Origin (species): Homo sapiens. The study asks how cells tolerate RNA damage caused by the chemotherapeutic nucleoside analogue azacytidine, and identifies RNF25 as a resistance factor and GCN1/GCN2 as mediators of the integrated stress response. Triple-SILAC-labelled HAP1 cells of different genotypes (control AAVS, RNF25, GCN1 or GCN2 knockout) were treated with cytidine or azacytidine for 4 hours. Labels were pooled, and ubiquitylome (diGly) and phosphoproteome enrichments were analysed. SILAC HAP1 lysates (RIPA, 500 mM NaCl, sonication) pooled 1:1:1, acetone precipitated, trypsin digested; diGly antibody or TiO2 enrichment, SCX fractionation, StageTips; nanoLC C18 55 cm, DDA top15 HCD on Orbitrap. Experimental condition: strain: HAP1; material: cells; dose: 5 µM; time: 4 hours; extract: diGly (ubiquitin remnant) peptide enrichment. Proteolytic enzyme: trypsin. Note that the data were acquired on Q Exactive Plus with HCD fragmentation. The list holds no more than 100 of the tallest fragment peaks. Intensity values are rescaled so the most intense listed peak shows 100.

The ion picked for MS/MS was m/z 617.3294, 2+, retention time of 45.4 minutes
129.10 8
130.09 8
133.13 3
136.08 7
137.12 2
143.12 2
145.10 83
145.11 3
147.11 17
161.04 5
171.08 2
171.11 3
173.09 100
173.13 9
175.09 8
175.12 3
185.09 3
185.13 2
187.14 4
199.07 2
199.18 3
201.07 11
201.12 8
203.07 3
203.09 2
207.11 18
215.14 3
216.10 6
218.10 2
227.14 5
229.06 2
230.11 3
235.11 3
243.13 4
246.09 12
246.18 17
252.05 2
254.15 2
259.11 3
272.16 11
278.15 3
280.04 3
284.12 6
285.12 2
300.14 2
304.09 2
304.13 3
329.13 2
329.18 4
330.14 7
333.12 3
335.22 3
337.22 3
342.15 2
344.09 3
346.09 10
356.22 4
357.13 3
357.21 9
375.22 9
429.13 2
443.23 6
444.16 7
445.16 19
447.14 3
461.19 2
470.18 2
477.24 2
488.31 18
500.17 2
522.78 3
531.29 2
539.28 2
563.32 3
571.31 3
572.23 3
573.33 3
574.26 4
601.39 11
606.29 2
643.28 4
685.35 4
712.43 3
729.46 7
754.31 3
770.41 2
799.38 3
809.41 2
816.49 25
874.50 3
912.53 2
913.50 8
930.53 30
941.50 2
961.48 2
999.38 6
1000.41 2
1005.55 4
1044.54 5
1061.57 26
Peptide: TAMNSQILEVK
Probability correct: 0.99
Mods: none
Elemental formula: C52H92N14O18S
Precursor error: +0.6 ppm
Backbone bonds with an ion: 8 of 10
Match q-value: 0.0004
Observed mass: 1232.644 Da
Stretches of unproven order: T1-A2, S5-Q6
Marked peaks: 173.09 b(2), 145.10 a(2), 930.53 y(8), 1061.57 y(9), 816.49 y(7), 488.31 y(4), 246.18 y(2), 147.11 y(1), 246.09 internal MN, 601.39 y(5), 375.22 y(3), 357.21 y(3)-18, 129.10 y(1)-18, 913.50 y(8)-17, 130.09 y(1)-17, 330.14 internal NSQ, 216.10 internal SQ, 1044.54 y(9)-17, 356.22 internal ILE, 243.13 internal LE, 329.18 internal SQI, 304.13 b(3), 333.12 internal MNS, 215.14 internal LE-28, 522.78 y(9)-17^2, 712.43 y(6)-17, 203.09 internal AM, 531.29 y(9)^2, 218.10 internal MN-28